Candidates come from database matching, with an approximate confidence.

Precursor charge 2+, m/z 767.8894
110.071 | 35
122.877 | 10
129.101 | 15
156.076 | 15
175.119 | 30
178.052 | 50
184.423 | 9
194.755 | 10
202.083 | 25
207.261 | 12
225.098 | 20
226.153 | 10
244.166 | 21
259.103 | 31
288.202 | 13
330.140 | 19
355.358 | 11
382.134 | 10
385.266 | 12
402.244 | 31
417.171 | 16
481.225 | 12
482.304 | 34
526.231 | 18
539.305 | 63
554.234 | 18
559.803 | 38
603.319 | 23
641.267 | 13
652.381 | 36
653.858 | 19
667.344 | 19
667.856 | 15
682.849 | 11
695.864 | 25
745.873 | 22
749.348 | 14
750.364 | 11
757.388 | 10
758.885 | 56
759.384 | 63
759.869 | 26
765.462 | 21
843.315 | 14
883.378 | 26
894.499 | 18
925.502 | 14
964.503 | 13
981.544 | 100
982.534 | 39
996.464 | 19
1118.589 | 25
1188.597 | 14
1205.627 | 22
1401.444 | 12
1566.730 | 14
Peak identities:
ion	m/z
imm. H	110.071
y1	175.119
b2	202.083
internal-SH	225.098
b3	259.103
y2	288.202
b4	330.140
y3	402.244
b5	417.171
a6	526.231
y4	539.305
b6	554.234
y9²⁺	559.803
y10²⁺	603.319
b7	641.267
y5	652.381
y12²⁺	667.344
y13²⁺	695.864
precursor-H2O²⁺	758.885
precursor-NH3²⁺	759.384
y6	765.462
b9	883.378
y7	894.499
y8-NH3	964.503
y8	981.544
b10	996.464
y9	1118.589
y10-NH3	1188.597
y10	1205.627
Peptide: [Carbamidomethyl]-SGGASHSELIHNLR, 0.90
Formula: C63H103N23O22; Monoisotopic mass: 1533.7648 Da; Explained intensity: 65%; Bonds covered: 13 of 13; Taxon: Homo sapiens; Order not shown by the fragments: none

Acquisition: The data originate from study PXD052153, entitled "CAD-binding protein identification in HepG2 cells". The specimen is from Homo sapiens. Recorded for this sample: strain: HepG2; material: cell lysate; genotype: stable expression of FLAG-tagged CAD; treatment: pull-down with bait FLAG-CAD; extract: anti-FLAG M2 affinity purification, on-bead tryptic digest. The proteins underwent trypsin digestion. Fragmentation by HCD; spectra measured on Q Exactive.